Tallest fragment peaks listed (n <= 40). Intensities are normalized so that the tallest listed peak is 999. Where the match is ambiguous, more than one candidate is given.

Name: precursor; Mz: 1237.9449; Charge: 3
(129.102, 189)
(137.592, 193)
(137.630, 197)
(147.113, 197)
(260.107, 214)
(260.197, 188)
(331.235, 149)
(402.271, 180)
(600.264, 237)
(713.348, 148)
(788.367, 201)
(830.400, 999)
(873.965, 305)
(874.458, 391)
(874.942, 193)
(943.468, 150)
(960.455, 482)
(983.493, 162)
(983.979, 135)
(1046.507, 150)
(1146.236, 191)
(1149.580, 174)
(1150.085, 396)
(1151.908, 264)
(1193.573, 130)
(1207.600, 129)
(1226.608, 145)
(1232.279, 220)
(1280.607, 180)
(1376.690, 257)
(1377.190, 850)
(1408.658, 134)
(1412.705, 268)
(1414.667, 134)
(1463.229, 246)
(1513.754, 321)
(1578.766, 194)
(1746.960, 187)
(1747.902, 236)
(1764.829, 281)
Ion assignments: y1 +K (147.113) | y2 +L (260.197) | y3 +A (331.235) | y4 +A (402.271) | y16++ (873.965) | y21++ (1149.580) | y25++ (1376.690) | b2 +MQ (260.107) | b7 (788.367) | b9 +TA (960.455) | b13 (1414.667) | y1-H2O (129.102) | parent-NH3+++ (1232.279) | y21++ 13C (1150.085)
Best hit: MQQGNKTTAPEIDFGEFAPATYAEWREAAVAALK
How sure: very likely, 90%
Mods: none
Elemental formula: C166H251N43O52S
Monoisotopic mass: 3710.8039 Da
Intensity explained: 33%
Bond coverage: 9 of 33
Protein match: Methylmalonyl-CoA mutase (Amuc_1984, B2UNS9)
Protein's organism: Akkermansia muciniphila
Observed mass: 3710.813 Da

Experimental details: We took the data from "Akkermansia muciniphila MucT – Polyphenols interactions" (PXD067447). The origin of the sample is Akkermansia muciniphila ATCC BAA-835. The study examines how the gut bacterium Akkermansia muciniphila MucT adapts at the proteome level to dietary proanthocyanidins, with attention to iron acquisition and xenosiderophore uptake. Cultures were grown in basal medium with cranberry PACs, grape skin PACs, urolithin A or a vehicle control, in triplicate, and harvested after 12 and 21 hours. Sample conditions: strain: MucT (ATCC BAA-835); material: cells; medium: basal medium; treatment: vehicle control; time: 12 h. Proteins were digested with trypsin. Acquired on Orbitrap Exploris 480 with HCD.